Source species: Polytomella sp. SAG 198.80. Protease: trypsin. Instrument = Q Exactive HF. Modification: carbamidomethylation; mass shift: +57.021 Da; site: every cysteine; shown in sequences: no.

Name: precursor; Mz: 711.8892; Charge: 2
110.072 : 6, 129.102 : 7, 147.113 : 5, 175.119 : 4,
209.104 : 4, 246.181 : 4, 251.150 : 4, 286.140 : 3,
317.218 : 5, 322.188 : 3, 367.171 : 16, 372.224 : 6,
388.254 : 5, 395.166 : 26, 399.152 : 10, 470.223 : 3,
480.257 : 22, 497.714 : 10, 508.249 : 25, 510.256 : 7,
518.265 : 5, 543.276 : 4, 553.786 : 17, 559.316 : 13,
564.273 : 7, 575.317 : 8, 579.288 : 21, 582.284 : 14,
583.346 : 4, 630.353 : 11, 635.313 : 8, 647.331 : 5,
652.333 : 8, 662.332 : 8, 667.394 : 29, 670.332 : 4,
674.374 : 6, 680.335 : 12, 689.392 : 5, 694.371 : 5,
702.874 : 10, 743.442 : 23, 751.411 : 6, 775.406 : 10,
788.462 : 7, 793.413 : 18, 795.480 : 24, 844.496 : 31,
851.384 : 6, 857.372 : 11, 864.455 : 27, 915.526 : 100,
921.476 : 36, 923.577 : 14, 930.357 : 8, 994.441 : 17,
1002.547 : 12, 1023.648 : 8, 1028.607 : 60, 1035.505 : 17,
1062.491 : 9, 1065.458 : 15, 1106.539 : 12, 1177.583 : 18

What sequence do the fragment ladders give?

Since the precursor at m/z 711.8892 has charge 2+, its neutral mass is 1421.764 Da.

y series | from C-terminus | start H2O + H+ (19.018):
y1 147.113: +128.095 = K
y2 246.181: +99.068 = V
y3 317.218: +71.037 = A
y4 388.254: +71.036 = A
y6 559.316: +171.062 = possibly G + N (order not shown)
y7 630.353: +71.037 = A
y8 743.442: +113.089 = L/I
y9 844.496: +101.054 = T
y10 915.526: +71.030 = A
y11 1028.607: +113.081 = L/I
Step from the final y ion to the whole peptide (MH+): 394.16 = unidentified residues

With a proton (1.007) as the starting point, the b ladder from the N-terminus reads:
b 395.166: +394.159 = unidentified residues
b 508.249: +113.083 = L/I
b 579.288: +71.039 = A
b 680.335: +101.047 = T
b 793.413: +113.078 = L/I
b 864.455: +71.042 = A
b 921.476: +57.021 = G
b 1035.505: +114.029 = N
b 1106.539: +71.034 = A
b 1177.583: +71.044 = A
Beyond the last b ion, up to the whole peptide (MH+, less water): 227.18 = possibly K + V (order not shown)

Reading, N- to C-terminus: [394.159]LATLAGNAAVK (unresolved stretches are given as masses). Read L as L or I.

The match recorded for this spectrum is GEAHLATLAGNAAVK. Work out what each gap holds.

394.159: GEAH, 394.160 by calculation
Peptide mass: 1421.763 Da (calculated).

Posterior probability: 99%
What each peak is: y1 at 147.113 | y2 at 246.181 | y3 at 317.218 | y4 at 388.254 | y6 at 559.316 | y7 at 630.353 | y8 at 743.442 | y8^2 at 372.224 | y9 at 844.496 | y10 at 915.526 | y11 at 1028.607 | y12^2 at 583.346 | b4 at 395.166 | b5 at 508.249 | b6 at 579.288 | b7 at 680.335 | b8 at 793.413 | b9 at 864.455 | b10 at 921.476 | b11 at 1035.505 | b11^2 at 518.265 | b12 at 1106.539 | b12^2 at 553.786 | b13 at 1177.583 | y1-H2O at 129.102 | y14-H2O^2 at 674.374 | b7-H2O at 662.332 | b8-H2O at 775.406 | a4 at 367.171 | a5 at 480.257 | p-H2O^2 at 702.874 | internal AH at 209.104 | internal HL at 251.150 | internal AHL at 322.188 | imm H at 110.072